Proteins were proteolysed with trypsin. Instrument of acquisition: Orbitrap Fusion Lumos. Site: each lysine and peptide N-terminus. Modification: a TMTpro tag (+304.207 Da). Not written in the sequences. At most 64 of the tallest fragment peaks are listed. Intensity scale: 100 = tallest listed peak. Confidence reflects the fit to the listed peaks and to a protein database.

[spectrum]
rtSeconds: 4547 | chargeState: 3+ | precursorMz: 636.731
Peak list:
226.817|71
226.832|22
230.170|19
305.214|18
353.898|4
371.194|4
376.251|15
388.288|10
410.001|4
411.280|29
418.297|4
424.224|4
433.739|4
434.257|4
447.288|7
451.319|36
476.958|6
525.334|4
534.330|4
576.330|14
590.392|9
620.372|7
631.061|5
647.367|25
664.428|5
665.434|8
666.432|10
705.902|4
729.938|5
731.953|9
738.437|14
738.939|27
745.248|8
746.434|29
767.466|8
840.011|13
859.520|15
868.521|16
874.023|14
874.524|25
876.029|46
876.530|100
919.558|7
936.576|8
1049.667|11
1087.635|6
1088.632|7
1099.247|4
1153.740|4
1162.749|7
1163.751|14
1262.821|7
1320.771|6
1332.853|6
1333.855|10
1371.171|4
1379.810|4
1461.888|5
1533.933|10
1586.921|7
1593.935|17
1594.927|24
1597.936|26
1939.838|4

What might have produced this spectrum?
AAEAVIIDTIRK
Certainty: 0.99

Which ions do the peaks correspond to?
mz,ion
305.214,cleaved tag
371.194,internal-AEAV
376.251,b1
411.280,y4++
447.288,b2
451.319,y1
525.334,y6++
576.330,b3
590.392,y2-NH3
631.061,precursor-NH3+++
647.367,b4
746.434,b5
859.520,b6
919.558,y5-NH3
936.576,y5
1049.667,y6
1087.635,b8
1088.632,b8 isotope
1162.749,y7
1332.853,y9
1461.888,y10

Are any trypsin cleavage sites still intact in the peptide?
It contains 1, located after R11.

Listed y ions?
y1, y4, y5, y6, y7, y9 and y10.